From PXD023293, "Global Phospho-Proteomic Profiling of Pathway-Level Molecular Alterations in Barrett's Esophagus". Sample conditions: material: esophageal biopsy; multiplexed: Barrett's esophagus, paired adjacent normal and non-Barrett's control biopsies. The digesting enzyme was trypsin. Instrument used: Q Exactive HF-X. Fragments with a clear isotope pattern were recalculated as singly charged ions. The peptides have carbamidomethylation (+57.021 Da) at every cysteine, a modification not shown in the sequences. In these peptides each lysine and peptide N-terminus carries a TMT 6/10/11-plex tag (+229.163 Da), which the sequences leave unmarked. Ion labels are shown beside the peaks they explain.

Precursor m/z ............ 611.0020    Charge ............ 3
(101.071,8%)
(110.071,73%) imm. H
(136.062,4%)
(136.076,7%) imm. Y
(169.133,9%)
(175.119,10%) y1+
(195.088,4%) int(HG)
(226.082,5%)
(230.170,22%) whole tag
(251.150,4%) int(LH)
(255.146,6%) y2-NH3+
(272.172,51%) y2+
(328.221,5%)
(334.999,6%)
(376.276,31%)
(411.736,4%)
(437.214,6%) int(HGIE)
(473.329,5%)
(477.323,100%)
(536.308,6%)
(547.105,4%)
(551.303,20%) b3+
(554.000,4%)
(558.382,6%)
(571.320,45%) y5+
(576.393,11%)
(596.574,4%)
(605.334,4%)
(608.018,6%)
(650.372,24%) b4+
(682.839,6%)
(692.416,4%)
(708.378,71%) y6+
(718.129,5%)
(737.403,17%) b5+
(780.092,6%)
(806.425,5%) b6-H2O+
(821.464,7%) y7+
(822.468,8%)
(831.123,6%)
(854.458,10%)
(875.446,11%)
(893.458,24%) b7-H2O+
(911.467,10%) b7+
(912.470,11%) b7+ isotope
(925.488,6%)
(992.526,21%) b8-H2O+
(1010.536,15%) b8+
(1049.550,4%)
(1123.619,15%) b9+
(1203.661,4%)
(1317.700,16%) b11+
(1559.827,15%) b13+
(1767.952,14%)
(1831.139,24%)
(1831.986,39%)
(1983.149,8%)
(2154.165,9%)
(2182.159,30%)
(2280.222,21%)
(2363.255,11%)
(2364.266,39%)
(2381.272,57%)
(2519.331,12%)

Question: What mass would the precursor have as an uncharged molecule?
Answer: Result 1829.984 Da; calc: (m/z − 1.00728) × 3.

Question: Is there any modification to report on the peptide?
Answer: No, nothing to report.

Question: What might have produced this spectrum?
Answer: SYAVSSSVLHGIEPR - 99%

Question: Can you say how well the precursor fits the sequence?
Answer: The m/z calculates to 611.0019, so the error is +0.2 ppm.

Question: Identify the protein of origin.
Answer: Serine/threonine-protein phosphatase 6 regulatory subunit 2 (PPP6R2, O75170), residues 297 to 311.

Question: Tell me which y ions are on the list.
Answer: y1, y2, y5, y6 and y7.

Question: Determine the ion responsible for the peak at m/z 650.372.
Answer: The ion at m/z 650.372 is b4+, corresponding to the first 4 residues (SYAV), charge 1+.